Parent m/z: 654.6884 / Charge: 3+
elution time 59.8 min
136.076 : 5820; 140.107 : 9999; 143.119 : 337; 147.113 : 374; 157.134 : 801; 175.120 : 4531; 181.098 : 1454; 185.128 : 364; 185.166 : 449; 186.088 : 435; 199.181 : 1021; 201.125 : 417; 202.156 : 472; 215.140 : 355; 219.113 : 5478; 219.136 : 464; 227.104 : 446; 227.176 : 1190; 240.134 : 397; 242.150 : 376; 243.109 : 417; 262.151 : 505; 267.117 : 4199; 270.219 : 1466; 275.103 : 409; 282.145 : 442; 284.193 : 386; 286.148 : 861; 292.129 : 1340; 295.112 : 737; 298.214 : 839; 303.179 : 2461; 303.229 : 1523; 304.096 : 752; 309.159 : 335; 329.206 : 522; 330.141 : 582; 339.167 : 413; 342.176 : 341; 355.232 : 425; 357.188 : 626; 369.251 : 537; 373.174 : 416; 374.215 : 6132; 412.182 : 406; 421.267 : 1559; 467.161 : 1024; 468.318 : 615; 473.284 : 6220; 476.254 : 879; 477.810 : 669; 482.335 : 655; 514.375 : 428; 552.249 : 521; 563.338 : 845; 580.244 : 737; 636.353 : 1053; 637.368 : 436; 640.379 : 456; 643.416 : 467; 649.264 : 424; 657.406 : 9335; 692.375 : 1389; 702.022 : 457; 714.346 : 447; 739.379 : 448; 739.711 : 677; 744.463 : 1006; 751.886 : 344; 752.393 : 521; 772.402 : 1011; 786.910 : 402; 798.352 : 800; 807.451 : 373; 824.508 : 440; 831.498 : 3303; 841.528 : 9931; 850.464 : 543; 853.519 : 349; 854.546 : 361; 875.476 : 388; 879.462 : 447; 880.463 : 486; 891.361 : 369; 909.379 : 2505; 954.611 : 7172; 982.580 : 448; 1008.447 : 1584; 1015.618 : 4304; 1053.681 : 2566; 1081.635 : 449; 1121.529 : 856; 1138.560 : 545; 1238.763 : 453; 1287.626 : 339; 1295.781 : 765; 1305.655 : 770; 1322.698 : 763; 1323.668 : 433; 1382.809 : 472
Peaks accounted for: [(175.12, "y1"), (303.18, "y2"), (374.22, "y3"), (473.28, "y4"), (657.41, "y5"), (329.21, "y5++"), (841.53, "y6"), (421.27, "y6++"), (954.61, "y7"), (477.81, "y7++"), (1053.68, "y8"), (1238.76, "y10"), (1295.78, "y11"), (1382.81, "y12"), (295.11, "b2"), (467.16, "b4"), (580.24, "b5"), (909.38, "b9"), (1008.45, "b10"), (1121.53, "b11"), (1305.66, "b12"), (286.15, "y2-NH3"), (357.19, "y3-NH3"), (640.38, "y5-NH3"), (824.51, "y6-NH3"), (649.26, "b6-H2O"), (891.36, "b9-H2O"), (267.12, "a2"), (552.25, "a5"), (186.09, "internal GQ"), (201.13, "internal LS"), (243.11, "internal GGQ"), (270.22, "internal LK[Propionyl]-CO"), (298.21, "internal LK[Propionyl]"), (304.10, "internal MGD"), (330.14, "internal SGGQ"), (342.18, "internal GGQV"), (355.23, "internal K[Propionyl]VA"), (369.25, "internal K[Propionyl]K[Propionyl]"), (373.17, "internal GDLS"), (468.32, "internal K[Propionyl]K[Propionyl]V"), (482.34, "internal LK[Propionyl]K[Propionyl]"), (136.08, "imm Y")]
Possible peptides:
  YMGDLSGGQVLK[Propionyl]K[Propionyl]VAQR, 90%
Calculated monoisotopic mass: 1961.0404 Da
Intensity explained: 60%
Cleavages seen: 13 of 16
From protein: Heme oxygenase 2 (HMOX2, P30519)
Protein positions: 157-173
Measured neutral mass: 1961.043 Da
Order taken from the database: Y1-M2, G3-D4, G8-Q9

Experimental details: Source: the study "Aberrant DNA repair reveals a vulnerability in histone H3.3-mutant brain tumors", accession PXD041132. Material from Homo sapiens was analysed. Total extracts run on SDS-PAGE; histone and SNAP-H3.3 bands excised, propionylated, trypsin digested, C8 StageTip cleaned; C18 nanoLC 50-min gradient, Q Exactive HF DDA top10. Sample details: strain: U2OS; material: cells (histone gel bands from total extract). Proteins were subjected to digestion with trypsin. Instrument used: Q Exactive HF. Fragmentation used: HCD.